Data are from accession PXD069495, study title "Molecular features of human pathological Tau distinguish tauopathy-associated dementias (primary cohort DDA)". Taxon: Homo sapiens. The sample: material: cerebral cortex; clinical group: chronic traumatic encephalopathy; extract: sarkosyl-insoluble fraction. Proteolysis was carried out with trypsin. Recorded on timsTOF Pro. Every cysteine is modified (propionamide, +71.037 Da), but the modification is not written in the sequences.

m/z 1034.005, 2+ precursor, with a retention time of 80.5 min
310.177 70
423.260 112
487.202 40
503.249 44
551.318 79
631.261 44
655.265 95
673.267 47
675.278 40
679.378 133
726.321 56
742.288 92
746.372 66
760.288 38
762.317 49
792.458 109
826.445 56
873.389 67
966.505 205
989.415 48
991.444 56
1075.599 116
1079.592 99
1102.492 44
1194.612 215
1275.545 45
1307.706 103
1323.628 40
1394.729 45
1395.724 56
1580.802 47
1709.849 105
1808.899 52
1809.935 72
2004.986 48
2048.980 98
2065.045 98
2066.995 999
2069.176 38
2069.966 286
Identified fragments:
m/z 310.177: y2 +YK
m/z 423.260: y3 +L
m/z 551.318: y4 +Q
m/z 679.378: y5 +Q
m/z 792.458: y6 +L
m/z 966.505: y7 +C
m/z 1079.592: y8 +L
m/z 1194.612: y9 +D
m/z 1307.706: y10 +L
m/z 1394.729: y11 +S
m/z 1580.802: y13 +GE
m/z 1709.849: y14 +E
m/z 1808.899: y15 +V
m/z 487.202: b4
m/z 673.267: b6 +GE
m/z 760.288: b7 +S
m/z 873.389: b8 +L
m/z 1275.545: b11 +DLC
m/z 655.265: b6-H2O
m/z 742.288: b7-H2O
m/z 2066.995: parent
m/z 1395.724: y11+i
Ranking:
  EEVEGESLDLCLQQLYK	99%
Chemical formula: C89H143N21O33S | Monoisotopic mass: 2065.9878 Da | Explained intensity: 69% | Backbone bonds with an ion: 13 of 16 | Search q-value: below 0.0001 | Protein: Protein phosphatase 1E (PPM1E, Q8WY54)